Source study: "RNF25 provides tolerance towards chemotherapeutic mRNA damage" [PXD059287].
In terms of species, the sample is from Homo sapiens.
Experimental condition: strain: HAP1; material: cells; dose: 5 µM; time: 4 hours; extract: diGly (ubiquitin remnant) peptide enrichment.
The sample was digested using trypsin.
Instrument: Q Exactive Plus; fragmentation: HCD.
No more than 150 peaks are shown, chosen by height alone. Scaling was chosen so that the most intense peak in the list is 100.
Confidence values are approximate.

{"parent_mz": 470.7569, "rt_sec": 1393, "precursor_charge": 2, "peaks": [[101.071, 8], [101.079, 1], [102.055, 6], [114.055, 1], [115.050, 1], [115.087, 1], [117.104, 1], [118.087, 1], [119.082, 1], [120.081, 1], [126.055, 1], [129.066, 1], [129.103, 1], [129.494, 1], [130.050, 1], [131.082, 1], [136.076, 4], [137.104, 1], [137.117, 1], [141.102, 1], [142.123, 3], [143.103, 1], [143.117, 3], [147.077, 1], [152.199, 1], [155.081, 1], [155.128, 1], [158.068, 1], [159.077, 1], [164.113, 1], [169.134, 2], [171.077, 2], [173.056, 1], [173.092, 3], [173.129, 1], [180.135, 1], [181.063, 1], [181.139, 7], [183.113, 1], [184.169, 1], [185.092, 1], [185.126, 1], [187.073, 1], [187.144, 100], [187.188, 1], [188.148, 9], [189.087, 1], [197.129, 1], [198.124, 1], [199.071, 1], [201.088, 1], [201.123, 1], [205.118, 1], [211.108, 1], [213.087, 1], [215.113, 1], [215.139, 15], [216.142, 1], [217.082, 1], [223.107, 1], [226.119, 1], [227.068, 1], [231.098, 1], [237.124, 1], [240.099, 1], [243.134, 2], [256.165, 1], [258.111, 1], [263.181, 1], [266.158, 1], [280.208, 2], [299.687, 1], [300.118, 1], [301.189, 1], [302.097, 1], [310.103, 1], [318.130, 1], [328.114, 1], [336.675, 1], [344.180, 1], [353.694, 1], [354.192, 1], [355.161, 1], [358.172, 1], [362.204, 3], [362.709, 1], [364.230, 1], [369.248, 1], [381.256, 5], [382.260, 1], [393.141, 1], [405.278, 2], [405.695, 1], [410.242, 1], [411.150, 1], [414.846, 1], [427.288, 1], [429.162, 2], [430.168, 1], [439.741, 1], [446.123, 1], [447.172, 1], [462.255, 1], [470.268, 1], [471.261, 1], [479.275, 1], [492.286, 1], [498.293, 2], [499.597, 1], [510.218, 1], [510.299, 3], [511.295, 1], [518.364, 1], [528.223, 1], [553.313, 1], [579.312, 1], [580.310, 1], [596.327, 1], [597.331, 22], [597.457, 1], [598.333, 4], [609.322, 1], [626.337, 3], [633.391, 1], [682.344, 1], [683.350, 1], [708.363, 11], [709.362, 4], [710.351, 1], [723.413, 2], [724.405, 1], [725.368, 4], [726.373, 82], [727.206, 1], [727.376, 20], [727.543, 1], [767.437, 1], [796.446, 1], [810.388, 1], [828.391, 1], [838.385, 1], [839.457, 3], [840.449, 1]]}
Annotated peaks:
y1: 181.139
y2: 280.208
y3: 381.256
y4: 510.299
y5: 597.331
y6: 726.373
y7: 839.457
b2: 215.139
b3: 344.180
y1-17: 164.113
y2-17: 263.181
y3-17: 364.230
y4-18: 492.286
y6-18: 708.363
b2-18: 197.129
a2: 187.144
internal TV-28: 173.129
internal TV-18: 183.113
internal ES-28: 189.087
internal ES-18: 199.071
internal TV: 201.123
internal ET-18: 213.087
internal ES: 217.082
internal ET: 231.098
internal IE: 243.134
internal SET-18: 300.118
internal SET: 318.130
internal ESET: 447.172
Imm-E: 102.055
a2 M+1: 188.148
b2 M+1: 216.142
y3 M+1: 382.260
y5 M+1: 598.333
y6-18 M+1: 709.362
y6 M+1: 727.376
Call: TIESETVR(+6.02)
Confidence in the match: 99%
Calculated monoisotopic mass: 939.4969 Da; Precursor error: +2.5 ppm; Backbone bonds with an ion: 7 of 7; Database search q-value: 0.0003; Protein's organism: Homo sapiens; Precursor neutral mass: 939.499 Da